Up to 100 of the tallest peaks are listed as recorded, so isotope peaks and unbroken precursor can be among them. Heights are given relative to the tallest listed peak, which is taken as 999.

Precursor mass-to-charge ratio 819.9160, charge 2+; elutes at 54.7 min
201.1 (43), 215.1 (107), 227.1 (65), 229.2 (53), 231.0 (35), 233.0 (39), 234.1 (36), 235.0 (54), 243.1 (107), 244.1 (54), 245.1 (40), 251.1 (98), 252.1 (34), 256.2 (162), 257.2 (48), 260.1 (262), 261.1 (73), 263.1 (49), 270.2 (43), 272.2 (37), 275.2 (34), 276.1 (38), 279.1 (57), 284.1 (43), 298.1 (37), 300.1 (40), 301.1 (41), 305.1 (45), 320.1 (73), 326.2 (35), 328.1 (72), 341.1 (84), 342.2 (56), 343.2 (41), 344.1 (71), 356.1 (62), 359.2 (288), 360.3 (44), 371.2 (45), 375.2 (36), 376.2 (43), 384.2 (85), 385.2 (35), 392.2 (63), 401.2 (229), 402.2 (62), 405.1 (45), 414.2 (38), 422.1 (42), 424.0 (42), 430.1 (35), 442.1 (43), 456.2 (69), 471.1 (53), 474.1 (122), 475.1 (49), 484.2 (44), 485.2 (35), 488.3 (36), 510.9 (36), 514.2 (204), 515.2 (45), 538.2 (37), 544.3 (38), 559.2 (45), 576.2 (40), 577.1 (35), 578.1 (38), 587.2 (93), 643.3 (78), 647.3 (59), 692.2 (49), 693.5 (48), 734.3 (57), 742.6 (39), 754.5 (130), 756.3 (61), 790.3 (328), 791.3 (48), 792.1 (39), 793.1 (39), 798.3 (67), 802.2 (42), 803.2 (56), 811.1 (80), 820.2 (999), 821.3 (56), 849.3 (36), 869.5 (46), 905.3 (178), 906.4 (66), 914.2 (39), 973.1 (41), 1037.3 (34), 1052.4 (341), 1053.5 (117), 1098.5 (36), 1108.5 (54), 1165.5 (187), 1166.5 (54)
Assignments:
| m/z | ion |
|---|---|
| 401.2 | y3 |
| 514.2 | y4 |
| 643.3 | y5 |
| 790.3 | y6 |
| 905.3 | y7 |
| 1052.4 | y8 |
| 1165.5 | y9 |
| 754.5 | y12^2 |
| 260.1 | b2 |
| 359.2 | b3 |
| 474.1 | b4 |
| 587.2 | b5 |
| 734.3 | b6 |
| 849.3 | b7 |
| 384.2 | y3-NH3 |
| 243.1 | b2-NH3 |
| 341.1 | b3-H2O |
| 456.2 | b4-H2O |
| 559.2 | a5 |
| 360.3 | b3 13C |
| 402.2 | y3 13C |
| 475.1 | b4 13C |
| 515.2 | y4 13C |
| 791.3 | y6 13C |
| 906.4 | y7 13C |
| 1053.5 | y8 13C |
| 1166.5 | y9 13C |
Top hit: MKVDLFDFELPER - 0.99
Chemical formula: C75H115N17O22S; Monoisotopic mass: 1637.8123 Da; Precursor error: +3.1 ppm; Share of listed intensity explained: 43%; Bond coverage: 10 of 12; Source protein: S-adenosylmethionine:tRNA ribosyltransferase-isomerase (queA, O32054); Location: 1-13; Species: Bacillus subtilis; Stretches of unproven order: P11-R13

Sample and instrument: The sample derives from Bacillus subtilis subsp. subtilis NCIB 3610 = ATCC 6051 = DSM 10. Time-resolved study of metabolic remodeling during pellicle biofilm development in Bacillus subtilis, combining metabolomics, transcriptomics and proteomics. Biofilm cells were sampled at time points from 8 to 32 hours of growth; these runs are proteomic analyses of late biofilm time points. The sample: strain: NCIB 3610; material: pellicle biofilm cells; time: 28 h. The protease here was trypsin. Fragmentation by HCD. Fragment m/z values are accurate only to about 0.5.